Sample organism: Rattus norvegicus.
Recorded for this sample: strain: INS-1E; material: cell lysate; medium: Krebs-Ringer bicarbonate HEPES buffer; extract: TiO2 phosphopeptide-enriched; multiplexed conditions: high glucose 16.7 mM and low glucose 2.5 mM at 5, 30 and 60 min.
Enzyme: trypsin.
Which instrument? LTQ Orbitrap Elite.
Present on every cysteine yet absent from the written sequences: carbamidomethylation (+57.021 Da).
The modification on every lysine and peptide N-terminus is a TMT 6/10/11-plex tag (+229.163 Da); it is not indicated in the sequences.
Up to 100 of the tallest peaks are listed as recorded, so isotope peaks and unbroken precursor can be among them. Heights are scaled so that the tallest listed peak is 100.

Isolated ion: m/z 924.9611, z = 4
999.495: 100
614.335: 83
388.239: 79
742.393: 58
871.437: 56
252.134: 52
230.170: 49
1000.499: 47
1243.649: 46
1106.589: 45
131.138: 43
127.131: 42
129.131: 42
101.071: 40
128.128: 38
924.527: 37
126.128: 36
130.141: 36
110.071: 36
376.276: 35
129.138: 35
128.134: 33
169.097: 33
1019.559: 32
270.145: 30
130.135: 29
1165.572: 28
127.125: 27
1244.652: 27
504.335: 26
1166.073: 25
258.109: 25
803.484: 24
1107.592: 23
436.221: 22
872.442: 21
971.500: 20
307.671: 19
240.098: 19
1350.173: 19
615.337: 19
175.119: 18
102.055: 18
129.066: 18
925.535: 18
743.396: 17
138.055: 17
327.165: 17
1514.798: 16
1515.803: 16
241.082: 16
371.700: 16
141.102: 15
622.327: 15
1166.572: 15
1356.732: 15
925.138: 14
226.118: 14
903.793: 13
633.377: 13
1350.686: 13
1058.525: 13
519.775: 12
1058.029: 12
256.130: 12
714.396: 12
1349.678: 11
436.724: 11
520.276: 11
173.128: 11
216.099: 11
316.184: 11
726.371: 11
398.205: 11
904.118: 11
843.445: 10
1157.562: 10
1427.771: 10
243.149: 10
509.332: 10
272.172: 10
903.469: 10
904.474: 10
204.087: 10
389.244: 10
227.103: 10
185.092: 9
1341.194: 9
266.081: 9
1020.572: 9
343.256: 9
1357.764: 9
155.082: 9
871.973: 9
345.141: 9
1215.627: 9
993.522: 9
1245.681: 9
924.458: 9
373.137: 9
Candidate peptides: {"SAPEQEQPATVSQEEDQVSAIHSSEGLEQK": 0.99}
Formula: C149[13C]8H252N40[15N]2O60
Theoretical neutral mass: 3695.8168 Da
Matched intensity: 78%
Bond coverage: 17 of 29
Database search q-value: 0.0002
Precursor neutral mass: 3695.815 Da
Identified fragments: 101.071 imm. Q, 102.055 imm. E, 110.071 imm. H, 126.128 tag reporter, 127.125 tag reporter, 127.131 tag reporter, 128.128 tag reporter, 128.134 tag reporter, 129.131 tag reporter, 129.138 tag reporter, 130.135 tag reporter, 130.141 tag reporter, 131.138 tag reporter, 141.102 int(AP-CO), 169.097 int(AP), 216.099 int(SQ), 226.118 int(QP), 227.103 int(PE), 230.170 whole tag, 240.098 int(EQ-H2O), 252.134 int(PAT-H2O), 258.109 int(EQ), 270.145 int(PAT), 345.141 int(SQE), 373.137 int(EDQ), 376.276 y1, 388.239 b2, 389.244 b2 iso1, 398.205 int(QPAT), 504.335 y2, 614.335 b4, 615.337 b4 iso1, 622.327 y9^2, 633.377 y3, 714.396 y11^2, 742.393 b5, 743.396 b5 iso1, 803.484 y5, 843.445 a6, 871.437 b6, 872.442 b6 iso1, 971.500 a7, 999.495 b7, 1000.499 b7 iso1, 1019.559 y7, 1058.029 y17^2, 1058.525 y17^2 iso1, 1106.589 y8, 1107.592 y8 iso1, 1165.572 y19^2, 1166.073 y19^2 iso1, 1166.572 y19^2 iso2, 1243.649 y9, 1244.652 y9 iso1, 1349.678 y23^2, 1350.173 y23^2 iso1, 1350.686 y23^2 iso2, 1356.732 y10, 1427.771 y11, 1514.798 y12, 1515.803 y12 iso1